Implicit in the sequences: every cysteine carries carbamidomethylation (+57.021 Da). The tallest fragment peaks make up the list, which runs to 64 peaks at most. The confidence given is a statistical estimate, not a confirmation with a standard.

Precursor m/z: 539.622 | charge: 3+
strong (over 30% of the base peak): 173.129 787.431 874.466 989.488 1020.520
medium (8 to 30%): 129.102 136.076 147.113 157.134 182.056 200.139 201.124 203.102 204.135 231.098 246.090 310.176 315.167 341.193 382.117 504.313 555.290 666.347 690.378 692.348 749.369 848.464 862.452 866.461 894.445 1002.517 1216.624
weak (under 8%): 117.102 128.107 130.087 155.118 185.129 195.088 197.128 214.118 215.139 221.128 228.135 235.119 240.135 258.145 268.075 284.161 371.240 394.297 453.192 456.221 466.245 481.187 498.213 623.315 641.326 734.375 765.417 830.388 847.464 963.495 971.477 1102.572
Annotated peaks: 173.13: a2 | 787.43: y8 | 989.49: y10 | 874.47: y9 | 129.10: y1-H2O | 1216.62: y12 | 201.12: b2 | 690.38: y7 | 315.17: internal-TVN | 200.14: internal-NI-CO | 147.11: y1 | 504.31: y5 | 130.09: y1-NH3 | 1102.57: y11 | 214.12: internal-VN | 971.48: y10-H2O | 228.14: internal-NI | 284.16: b3-H2O
Peptide: TVTVNIDSPGEAGTKK (confidence 99%)
Share of listed intensity explained: 50%
Cleavages seen: 9 of 15
Observed mass: 1615.844 Da
Further peaks fit a co-eluting peptide: VHM[Oxidation]NVGTIGHVDHGK, charge 3, m/z 539.60; its peaks: 204.14: y2 | 341.19: y3 | 456.22: y4 | 498.21: b4 | 555.29: y5 | 692.35: y6 | 749.37: y7 | 862.45: y8 | 963.50: y9 | 1020.52: y10

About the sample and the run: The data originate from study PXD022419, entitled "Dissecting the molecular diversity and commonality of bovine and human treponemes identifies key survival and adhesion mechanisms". The sample was digested using trypsin. The data come from Q Exactive.